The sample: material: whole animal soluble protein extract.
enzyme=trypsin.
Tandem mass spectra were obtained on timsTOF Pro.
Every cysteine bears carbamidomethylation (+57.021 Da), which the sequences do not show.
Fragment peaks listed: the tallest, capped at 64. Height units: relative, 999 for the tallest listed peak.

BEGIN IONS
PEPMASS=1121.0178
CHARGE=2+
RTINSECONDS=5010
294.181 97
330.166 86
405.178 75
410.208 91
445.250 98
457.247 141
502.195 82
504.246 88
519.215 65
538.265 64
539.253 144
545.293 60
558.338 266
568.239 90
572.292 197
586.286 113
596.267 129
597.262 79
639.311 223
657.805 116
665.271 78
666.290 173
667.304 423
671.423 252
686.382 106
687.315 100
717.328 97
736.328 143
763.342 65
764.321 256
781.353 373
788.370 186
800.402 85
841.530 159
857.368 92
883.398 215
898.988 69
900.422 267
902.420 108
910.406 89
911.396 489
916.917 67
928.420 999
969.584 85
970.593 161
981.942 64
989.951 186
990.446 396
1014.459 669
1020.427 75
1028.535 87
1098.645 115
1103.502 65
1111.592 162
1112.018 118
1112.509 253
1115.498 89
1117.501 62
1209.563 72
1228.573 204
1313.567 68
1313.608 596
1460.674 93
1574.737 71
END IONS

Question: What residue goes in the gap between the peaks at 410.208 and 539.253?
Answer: Gap: 129.045 | Match: glutamate (E) | Residue mass: 129.043

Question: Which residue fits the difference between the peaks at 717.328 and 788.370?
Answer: The difference is 71.042, which corresponds to alanine (A), residue mass 71.037.

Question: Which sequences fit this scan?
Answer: YVFEGANFPTTPEAMEYFK (firm, 99%)

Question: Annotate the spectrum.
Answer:
y2 294.181
int(FEGA) 405.178
b3 410.208
y3 457.247
b4 539.253
y4 586.286
b5 596.267
a6 639.311
b6 667.304
y5 717.328
b7-H2O 763.342
b7-NH3 764.321
b7 781.353
y6 788.370
a8 900.422
b8-H2O 910.406
b8-NH3 911.396
b8 928.420
y17++ 989.951
y17++ 13C 990.446
y8 1014.459
parent-H2O++ 1112.018
parent-NH3++ 1112.509
y9 1115.498
b11-H2O 1209.563
y11 1313.608
y12 1460.674
y13 1574.737